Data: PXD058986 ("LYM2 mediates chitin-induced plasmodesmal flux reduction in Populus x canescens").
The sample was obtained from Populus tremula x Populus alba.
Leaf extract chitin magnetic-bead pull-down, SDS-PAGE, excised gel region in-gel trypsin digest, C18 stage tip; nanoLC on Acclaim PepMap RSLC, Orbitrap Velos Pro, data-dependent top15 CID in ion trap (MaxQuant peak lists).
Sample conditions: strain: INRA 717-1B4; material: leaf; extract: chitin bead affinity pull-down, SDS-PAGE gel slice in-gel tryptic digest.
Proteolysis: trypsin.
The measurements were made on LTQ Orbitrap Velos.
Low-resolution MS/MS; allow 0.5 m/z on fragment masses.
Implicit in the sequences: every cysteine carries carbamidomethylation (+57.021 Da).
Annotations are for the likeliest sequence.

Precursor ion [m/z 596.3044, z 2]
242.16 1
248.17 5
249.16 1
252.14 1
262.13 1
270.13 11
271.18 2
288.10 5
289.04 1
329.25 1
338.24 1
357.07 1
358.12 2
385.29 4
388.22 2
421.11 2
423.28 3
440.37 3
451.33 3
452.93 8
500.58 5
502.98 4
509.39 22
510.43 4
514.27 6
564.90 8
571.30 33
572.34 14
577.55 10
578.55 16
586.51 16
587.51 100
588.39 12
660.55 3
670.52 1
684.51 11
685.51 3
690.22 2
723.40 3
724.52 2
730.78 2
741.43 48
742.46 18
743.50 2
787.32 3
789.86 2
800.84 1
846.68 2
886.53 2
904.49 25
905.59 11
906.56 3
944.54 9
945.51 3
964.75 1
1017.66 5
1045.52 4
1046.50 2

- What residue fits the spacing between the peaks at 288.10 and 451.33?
  Gap of 163.23 observed, consistent with residue mass 163.06 for tyrosine (Y).

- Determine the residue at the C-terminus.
  Lysine (K).

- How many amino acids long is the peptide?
  Length: 11 residues.

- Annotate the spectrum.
  y2 = 248.17, b3-H2O = 270.13, b3 = 288.10, y3 = 385.29, a4 = 423.28, b4 = 451.33, y8²⁺ = 452.93, y9²⁺ = 509.39, y4 = 514.27, y5 = 571.30, y5 13C = 572.34, precursor-H2O²⁺ = 587.51, y6 = 684.51, y6 13C = 685.51, y7-H2O = 723.40, y7 = 741.43, y7 13C = 742.46, y8-H2O = 886.53, y8 = 904.49, y8 13C = 905.59, b9 = 944.54, b9 13C = 945.51, y9 = 1017.66, b10 = 1045.52, b10 13C = 1046.50

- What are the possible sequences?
  SSLYGLGEHTK [0.99]

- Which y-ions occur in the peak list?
  y2, y3, y4, y5, y6, y7, y8 and y9.

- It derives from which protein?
  alpha-glucosidase (POPTR_011G154200, A0A2K1YKU4, Populus trichocarpa), residues 215 to 225 (other genes whose proteins hold it: 9).

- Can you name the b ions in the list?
  b3, b4, b9 and b10.